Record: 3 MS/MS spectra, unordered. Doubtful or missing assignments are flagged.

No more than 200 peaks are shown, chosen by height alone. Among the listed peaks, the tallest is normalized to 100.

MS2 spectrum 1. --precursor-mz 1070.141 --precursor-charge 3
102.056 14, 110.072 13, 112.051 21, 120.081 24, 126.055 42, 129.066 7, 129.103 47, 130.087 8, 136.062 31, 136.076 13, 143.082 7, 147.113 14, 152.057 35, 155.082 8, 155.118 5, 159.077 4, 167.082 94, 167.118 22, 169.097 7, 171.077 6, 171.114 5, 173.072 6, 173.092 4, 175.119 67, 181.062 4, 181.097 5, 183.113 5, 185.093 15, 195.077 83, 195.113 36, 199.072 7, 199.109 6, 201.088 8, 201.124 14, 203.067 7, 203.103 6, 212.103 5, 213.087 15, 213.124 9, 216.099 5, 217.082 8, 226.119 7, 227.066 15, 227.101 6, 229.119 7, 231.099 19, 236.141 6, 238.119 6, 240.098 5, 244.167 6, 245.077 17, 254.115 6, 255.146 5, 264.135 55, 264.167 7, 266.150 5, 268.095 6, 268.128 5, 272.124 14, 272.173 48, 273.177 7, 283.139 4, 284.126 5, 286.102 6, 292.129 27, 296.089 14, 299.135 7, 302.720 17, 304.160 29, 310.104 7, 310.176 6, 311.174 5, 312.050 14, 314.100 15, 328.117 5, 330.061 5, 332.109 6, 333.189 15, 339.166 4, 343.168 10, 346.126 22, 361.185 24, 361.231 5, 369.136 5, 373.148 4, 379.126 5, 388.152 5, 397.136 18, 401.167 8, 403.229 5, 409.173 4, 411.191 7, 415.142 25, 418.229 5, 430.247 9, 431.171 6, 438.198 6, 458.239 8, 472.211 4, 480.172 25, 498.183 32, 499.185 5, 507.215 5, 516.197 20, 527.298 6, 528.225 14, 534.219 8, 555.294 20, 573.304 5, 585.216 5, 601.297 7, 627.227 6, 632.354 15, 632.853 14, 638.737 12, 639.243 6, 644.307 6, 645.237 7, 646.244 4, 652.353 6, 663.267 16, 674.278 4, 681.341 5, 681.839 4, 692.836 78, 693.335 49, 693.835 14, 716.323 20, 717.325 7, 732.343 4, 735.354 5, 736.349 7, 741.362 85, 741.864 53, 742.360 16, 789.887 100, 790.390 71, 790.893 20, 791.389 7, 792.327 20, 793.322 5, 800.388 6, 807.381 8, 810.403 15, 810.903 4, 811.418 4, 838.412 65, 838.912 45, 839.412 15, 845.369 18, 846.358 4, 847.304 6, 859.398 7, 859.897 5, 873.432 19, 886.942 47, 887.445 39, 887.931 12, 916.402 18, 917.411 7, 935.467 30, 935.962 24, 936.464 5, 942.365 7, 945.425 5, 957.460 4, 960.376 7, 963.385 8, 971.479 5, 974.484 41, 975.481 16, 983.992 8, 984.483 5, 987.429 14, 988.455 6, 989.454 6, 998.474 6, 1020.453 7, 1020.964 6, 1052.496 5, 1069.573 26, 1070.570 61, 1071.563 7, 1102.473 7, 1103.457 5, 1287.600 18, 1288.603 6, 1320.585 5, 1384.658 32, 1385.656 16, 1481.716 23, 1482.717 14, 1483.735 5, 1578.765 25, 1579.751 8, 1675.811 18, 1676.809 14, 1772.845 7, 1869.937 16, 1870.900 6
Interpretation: EDSTTEDSIPS[Phospho]PPPPPPPPTDTPLTEEER (40%); or EDSTTEDS[Phospho]IPSPPPPPPPPTDTPLTEEER (40%); or EDS[Phospho]TTEDSIPSPPPPPPPPTDTPLTEEER (5%)
Neutral mass: 3207.401 Da
Marked peaks (best match): 175.119 = y1 | 304.160 = y2 | 873.432 = y7 | 974.484 = y8 | 1287.600 = y11 | 644.307 = y11^2+ | 1384.658 = y12 | 692.836 = y12^2+ | 1481.716 = y13 | 741.362 = y13^2+ | 1578.765 = y14 | 789.887 = y14^2+ | 1675.811 = y15 | 838.412 = y15^2+ | 886.942 = y16^2+ | 1869.937 = y17 | 935.467 = y17^2+ | 983.992 = y18^2+ | 245.077 = b2 | 332.109 = b3 | 957.460 = y8-NH3 | 227.066 = b2-H2O | 314.100 = b3-H2O | 415.142 = b4-H2O | 516.197 = b5-H2O | 645.237 = b6-H2O | 847.304 = b8-H2O | 960.376 = b9-H2O | 102.056 = a1 | 217.082 = a2 | 328.117 = internal TED-H2O | 346.126 = internal TED | 411.191 = internal PPTD | 646.244 = b6-H2O M+1 | 693.335 = y12^2+ M+1 | 693.835 = y12^2+ M+2 | 741.864 = y13^2+ M+1 | 742.360 = y13^2+ M+2 | 790.390 = y14^2+ M+1 | 790.893 = y14^2+ M+2 | 791.389 = y14^2+ M+3 | 838.912 = y15^2+ M+1 | 839.412 = y15^2+ M+2 | 887.445 = y16^2+ M+1 | 935.962 = y17^2+ M+1 | 936.464 = y17^2+ M+2 | 975.481 = y8 M+1 | 1288.603 = y11 M+1 | 1385.656 = y12 M+1 | 1482.717 = y13 M+1 | 1676.809 = y15 M+1

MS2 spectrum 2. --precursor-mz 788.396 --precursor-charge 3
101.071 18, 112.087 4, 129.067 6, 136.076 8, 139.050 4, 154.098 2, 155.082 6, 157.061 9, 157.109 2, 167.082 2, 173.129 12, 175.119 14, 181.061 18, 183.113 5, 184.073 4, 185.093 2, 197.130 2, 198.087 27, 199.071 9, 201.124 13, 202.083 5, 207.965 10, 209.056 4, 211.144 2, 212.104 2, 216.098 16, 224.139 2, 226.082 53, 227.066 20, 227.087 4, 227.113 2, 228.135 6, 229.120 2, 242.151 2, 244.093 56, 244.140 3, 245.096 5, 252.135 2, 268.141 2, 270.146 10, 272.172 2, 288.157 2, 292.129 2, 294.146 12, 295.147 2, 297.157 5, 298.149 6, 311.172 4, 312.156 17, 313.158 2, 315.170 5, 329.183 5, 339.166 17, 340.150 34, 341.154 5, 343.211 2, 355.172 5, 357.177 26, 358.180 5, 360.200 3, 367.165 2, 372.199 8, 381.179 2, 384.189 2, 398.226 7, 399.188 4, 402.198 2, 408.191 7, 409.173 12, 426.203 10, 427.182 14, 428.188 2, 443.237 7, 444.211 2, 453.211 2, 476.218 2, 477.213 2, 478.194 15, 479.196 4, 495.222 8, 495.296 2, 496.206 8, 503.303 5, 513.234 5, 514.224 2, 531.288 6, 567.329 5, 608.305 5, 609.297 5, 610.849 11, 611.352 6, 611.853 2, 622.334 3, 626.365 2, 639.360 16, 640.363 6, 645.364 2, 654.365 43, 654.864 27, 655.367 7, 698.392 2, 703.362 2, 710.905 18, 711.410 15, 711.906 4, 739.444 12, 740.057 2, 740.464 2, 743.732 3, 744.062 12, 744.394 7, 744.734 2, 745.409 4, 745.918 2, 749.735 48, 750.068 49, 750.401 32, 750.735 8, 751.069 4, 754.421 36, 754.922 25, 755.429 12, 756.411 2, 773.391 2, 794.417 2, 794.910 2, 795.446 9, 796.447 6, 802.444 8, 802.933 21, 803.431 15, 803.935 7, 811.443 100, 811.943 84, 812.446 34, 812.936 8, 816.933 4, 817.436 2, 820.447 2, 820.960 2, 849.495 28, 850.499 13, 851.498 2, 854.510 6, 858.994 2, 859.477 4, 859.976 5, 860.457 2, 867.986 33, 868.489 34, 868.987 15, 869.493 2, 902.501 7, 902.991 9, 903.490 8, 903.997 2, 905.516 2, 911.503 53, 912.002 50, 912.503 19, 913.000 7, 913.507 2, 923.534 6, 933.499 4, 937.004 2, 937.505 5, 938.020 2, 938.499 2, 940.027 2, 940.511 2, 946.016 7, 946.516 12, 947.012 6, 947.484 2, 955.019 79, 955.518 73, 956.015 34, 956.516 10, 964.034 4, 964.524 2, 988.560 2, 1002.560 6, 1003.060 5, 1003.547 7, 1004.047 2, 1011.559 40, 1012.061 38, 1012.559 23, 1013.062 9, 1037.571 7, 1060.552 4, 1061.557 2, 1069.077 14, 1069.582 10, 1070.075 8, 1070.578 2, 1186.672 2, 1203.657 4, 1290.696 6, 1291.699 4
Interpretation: QDLSSINSISSQRPLPVAGAS[Phospho]R (99%)
Theoretical neutral mass: 2362.1642 Da | Neutral mass: 2362.166 Da | Residues the ladder does not order: Q1-D2, S5-S21
Marked peaks: 175.119 = y1 | 1060.552 = y20^2+ | 244.093 = b2 | 357.177 = b3 | 444.211 = b4 | 157.109 = y1-H2O | 244.140 = y2-H3PO4 | 372.199 = y4-H3PO4 | 443.237 = y5-H3PO4 | 639.360 = y7-H3PO4 | 849.495 = y9-H3PO4 | 503.303 = y10-H3PO4^2+ | 567.329 = y11-H3PO4^2+ | 610.849 = y12-H3PO4^2+ | 654.365 = y13-H3PO4^2+ | 710.905 = y14-H3PO4^2+ | 754.421 = y15-H3PO4^2+ | 811.443 = y16-H3PO4^2+ | 867.986 = y17-H3PO4^2+ | 911.503 = y18-H3PO4^2+ | 955.019 = y19-H3PO4^2+ | 1011.559 = y20-H3PO4^2+ | 1069.077 = y21-H3PO4^2+ | 226.082 = b2-H2O | 227.066 = b2-NH3 | 339.166 = b3-H2O | 340.150 = b3-NH3 | 426.203 = b4-H2O | 427.182 = b4-NH3 | 513.234 = b5-H2O | 101.071 = a1 | 216.098 = a2 | 329.183 = a3 | 129.067 = internal AG | 173.129 = internal LS-CO | 183.113 = internal LS-H2O | 184.073 = internal NS-H2O | 197.130 = internal PV | 201.124 = internal LS | 202.083 = internal NS | 211.144 = internal PL | 228.135 = internal IN | 229.120 = internal DL | 270.146 = internal LSS-H2O | 288.157 = internal LSS | 402.198 = internal SSIN | 112.087 = immonium R-NH3 | 227.087 = b2-H2O M+1 | 245.096 = b2 M+1 | 341.154 = b3-NH3 M+1 | 358.180 = b3 M+1 | 428.188 = b4-NH3 M+1 | 611.352 = y12-H3PO4^2+ M+1 | 611.853 = y12-H3PO4^2+ M+2 | 640.363 = y7-H3PO4 M+1 | 654.864 = y13-H3PO4^2+ M+1 | 655.367 = y13-H3PO4^2+ M+2 | 711.410 = y14-H3PO4^2+ M+1 | 711.906 = y14-H3PO4^2+ M+2 | 754.922 = y15-H3PO4^2+ M+1 | 755.429 = y15-H3PO4^2+ M+2 | 811.943 = y16-H3PO4^2+ M+1 | 812.446 = y16-H3PO4^2+ M+2 | 850.499 = y9-H3PO4 M+1 | 851.498 = y9-H3PO4 M+2 | 868.489 = y17-H3PO4^2+ M+1 | 868.987 = y17-H3PO4^2+ M+2 | 869.493 = y17-H3PO4^2+ M+3 | 912.002 = y18-H3PO4^2+ M+1 | 912.503 = y18-H3PO4^2+ M+2 | 913.000 = y18-H3PO4^2+ M+3 | 955.518 = y19-H3PO4^2+ M+1 | 956.015 = y19-H3PO4^2+ M+2 | 956.516 = y19-H3PO4^2+ M+3 | 1012.061 = y20-H3PO4^2+ M+1 | 1012.559 = y20-H3PO4^2+ M+2 | 1013.062 = y20-H3PO4^2+ M+3 | 1069.582 = y21-H3PO4^2+ M+1 | 1070.075 = y21-H3PO4^2+ M+2 | 1070.578 = y21-H3PO4^2+ M+3

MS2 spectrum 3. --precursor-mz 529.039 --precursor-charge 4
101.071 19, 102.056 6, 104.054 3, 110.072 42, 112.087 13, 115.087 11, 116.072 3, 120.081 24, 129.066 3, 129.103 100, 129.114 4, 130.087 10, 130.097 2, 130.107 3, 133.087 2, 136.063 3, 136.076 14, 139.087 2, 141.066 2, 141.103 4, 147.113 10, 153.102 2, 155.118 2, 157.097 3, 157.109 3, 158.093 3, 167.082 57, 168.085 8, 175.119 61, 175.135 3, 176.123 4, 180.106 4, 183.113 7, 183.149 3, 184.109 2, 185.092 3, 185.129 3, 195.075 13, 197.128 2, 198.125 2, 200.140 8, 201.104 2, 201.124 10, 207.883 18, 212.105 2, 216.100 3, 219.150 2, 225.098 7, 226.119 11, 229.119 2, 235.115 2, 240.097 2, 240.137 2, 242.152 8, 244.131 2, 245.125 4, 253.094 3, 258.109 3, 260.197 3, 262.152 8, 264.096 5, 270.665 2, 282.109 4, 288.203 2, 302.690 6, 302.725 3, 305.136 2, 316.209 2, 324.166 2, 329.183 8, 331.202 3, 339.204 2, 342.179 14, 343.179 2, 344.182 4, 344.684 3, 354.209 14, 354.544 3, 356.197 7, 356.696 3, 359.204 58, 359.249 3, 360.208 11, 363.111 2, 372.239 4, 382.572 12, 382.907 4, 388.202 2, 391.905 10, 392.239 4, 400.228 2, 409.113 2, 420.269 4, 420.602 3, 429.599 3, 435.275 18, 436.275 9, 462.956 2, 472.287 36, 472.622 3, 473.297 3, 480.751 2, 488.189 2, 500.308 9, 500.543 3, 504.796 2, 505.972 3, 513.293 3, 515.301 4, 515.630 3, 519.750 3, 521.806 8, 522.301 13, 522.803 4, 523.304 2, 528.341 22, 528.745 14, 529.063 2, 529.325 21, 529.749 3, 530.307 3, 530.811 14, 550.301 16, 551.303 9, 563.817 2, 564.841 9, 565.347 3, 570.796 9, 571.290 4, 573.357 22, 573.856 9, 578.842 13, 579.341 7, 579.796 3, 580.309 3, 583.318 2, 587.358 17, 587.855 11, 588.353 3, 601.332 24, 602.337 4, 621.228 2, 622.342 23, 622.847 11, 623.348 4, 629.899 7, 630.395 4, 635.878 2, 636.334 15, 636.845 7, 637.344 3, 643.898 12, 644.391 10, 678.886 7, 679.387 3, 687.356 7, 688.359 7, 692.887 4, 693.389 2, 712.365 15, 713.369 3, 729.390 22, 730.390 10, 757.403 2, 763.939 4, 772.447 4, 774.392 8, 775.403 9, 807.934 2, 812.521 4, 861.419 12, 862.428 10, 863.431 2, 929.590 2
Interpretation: RAAS[Phospho]RPRPVSLIQEIPSR (60%); or RAASRPRPVS[Phospho]LIQEIPSR (35%)
Neutral mass: 2112.127 Da
Marked peaks (best match): 175.119 = y1 | 262.152 = y2 | 359.204 = y3 | 180.106 = y3^2+ | 472.287 = y4 | 601.332 = y5 | 729.390 = y6 | 521.806 = y9^2+ | 579.796 = b10^2+ | 636.334 = b11^2+ | 692.887 = b12^2+ | 157.109 = y1-H2O | 158.093 = y1-NH3 | 245.125 = y2-NH3 | 342.179 = y3-NH3 | 583.318 = y5-H2O | 712.365 = y6-NH3 | 356.197 = y6-H2O^2+ | 513.293 = y9-NH3^2+ | 530.811 = b10-H3PO4^2+ | 570.796 = b10-H2O^2+ | 571.290 = b10-NH3^2+ | 587.358 = b11-H3PO4^2+ | 643.898 = b12-H3PO4^2+ | 772.447 = b14-H3PO4^2+ | 129.114 = a1 | 101.071 = immonium Q | 102.056 = immonium E | 112.087 = immonium R-NH3 | 176.123 = y1 M+1 | 343.179 = y3-NH3 M+1 | 356.696 = y6-H2O^2+ M+1 | 360.208 = y3 M+1 | 587.855 = b11-H3PO4^2+ M+1 | 588.353 = b11-H3PO4^2+ M+2 | 602.337 = y5 M+1 | 693.389 = b12^2+ M+1 | 713.369 = y6-NH3 M+1 | 730.390 = y6 M+1

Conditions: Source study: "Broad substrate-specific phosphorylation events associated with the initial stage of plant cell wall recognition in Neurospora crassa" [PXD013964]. Sample origin: Neurospora crassa. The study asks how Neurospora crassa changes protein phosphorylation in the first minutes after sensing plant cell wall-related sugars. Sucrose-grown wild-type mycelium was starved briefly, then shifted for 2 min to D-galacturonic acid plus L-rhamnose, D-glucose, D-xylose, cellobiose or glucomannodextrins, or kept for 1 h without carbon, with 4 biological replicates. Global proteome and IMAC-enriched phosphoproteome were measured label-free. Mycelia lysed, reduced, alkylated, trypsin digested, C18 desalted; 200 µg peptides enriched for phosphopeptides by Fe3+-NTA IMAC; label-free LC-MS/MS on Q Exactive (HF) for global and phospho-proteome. Proteins were proteolysed with trypsin.